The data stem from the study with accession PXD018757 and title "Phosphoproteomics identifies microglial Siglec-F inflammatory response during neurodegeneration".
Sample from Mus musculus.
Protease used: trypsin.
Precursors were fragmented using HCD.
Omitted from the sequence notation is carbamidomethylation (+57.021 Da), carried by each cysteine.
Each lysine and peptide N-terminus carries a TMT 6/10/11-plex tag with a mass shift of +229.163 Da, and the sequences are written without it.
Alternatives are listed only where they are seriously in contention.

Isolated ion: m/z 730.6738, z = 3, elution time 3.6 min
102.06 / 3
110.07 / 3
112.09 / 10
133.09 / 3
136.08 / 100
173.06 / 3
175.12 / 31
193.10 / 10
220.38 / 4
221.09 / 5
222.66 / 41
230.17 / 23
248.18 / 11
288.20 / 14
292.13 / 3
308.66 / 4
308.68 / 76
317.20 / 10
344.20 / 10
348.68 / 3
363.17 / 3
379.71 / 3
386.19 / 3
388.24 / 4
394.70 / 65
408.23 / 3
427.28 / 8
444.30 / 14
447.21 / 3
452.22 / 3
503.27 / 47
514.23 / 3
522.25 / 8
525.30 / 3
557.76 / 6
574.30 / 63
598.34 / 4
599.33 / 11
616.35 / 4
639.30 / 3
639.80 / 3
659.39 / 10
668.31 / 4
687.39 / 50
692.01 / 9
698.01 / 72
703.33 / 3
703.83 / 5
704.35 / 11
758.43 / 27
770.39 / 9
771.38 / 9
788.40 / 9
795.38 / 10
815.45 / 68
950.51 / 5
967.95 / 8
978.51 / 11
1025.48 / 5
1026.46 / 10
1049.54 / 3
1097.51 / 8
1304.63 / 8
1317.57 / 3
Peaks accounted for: 175.12 [y1]; 288.20 [y2]; 444.30 [y3]; 222.66 [y3(2+)]; 616.35 [y5]; 308.68 [y5(2+)]; 788.40 [y7]; 394.70 [y7(2+)]; 452.22 [y8(2+)]; 317.20 [b1]; 388.24 [b2]; 503.27 [b3]; 574.30 [b4]; 687.39 [b5]; 758.43 [b6]; 815.45 [b7]; 978.51 [b8]; 1049.54 [b9]; 427.28 [y3-17]; 598.34 [y5-18]; 599.33 [y5-17]; 770.39 [y7-18]; 771.38 [y7-17]; 386.19 [y7-17(2+)]; 522.25 [y10-98(2+)]; 557.76 [y11-98(2+)]; 639.30 [y12-98(2+)]; 703.33 [y14-98(2+)]; 795.38 [y16-98(2+)]; 1304.63 [b12-98]; 659.39 [a5]; 950.51 [a8]; 698.01 [prec-98(3+)]; 173.06 [internal DG]; 193.10 [internal GY-28]; 221.09 [internal GY]; 292.13 [internal AGY]; 363.17 [internal AGYA]; 112.09 [imm R-17]; 136.08 [imm Y]; 230.17 [intact tag]; 639.80 [y12-98(2+) M+1]; 703.83 [y14-98(2+) M+1]
Ranked matches:
1) SADALAGYAAS[Phospho]DGDGDRLR, firm
Elemental formula: C84[13C]4H142N26[15N]O36P
Explained intensity: 88%
Cleavages seen: 15 of 18
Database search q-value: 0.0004
Neutral mass: 2189.000 Da
Residues whose order the peaks leave open: A10-S11, G13-D14, G15-D16